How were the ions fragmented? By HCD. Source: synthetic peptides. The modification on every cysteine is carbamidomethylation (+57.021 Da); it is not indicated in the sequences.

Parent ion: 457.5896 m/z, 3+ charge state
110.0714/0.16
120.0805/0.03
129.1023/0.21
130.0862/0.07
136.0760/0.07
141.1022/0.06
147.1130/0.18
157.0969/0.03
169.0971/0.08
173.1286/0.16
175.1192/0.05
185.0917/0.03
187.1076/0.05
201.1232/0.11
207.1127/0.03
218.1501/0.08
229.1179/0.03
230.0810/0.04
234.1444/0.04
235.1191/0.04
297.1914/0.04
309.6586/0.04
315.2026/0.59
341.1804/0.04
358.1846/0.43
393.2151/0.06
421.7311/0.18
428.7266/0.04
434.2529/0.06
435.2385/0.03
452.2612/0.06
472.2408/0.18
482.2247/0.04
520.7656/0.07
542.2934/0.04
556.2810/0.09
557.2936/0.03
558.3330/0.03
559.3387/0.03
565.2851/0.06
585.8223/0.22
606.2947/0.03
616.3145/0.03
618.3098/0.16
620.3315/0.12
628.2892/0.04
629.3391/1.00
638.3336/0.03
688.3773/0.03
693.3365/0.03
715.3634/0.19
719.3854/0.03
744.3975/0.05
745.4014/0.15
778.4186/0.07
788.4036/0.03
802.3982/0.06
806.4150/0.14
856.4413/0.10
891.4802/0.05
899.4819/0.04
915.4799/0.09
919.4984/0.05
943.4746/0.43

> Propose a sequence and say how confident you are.
ISYRAQSIHPAK (almost certain)

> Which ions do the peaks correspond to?
Imm-H: 110.0714
y1-H2O: 129.1023
y1-NH3: 130.0862
Imm-Y: 136.0760
int(PA-CO): 141.1022
y1: 147.1130
int(PA): 169.0971
a2: 173.1286
b2: 201.1232
y2: 218.1501
int(HP): 235.1191
y3-H2O: 297.1914
y3: 315.2026
y4-H2O: 434.2529
y4-NH3: 435.2385
y4: 452.2612
y10(2+): 585.8223
y11-H2O(2+): 620.3315
y11(2+): 629.3391
b6: 719.3854
a7: 778.4186
b7-H2O: 788.4036
b7: 806.4150
b8: 919.4984

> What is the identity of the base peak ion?
m/z 629.3391 is identified as y11(2+), representing the last 11 residues (SYRAQSIHPAK), charge 2+.

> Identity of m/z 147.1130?
m/z 147.1130 represents y1, namely the last residue (K), charge 1+.

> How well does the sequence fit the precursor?
The calculated m/z comes out at 457.5895, for an error of +0.2 ppm.

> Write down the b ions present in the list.
b2, b6, b7 and b8.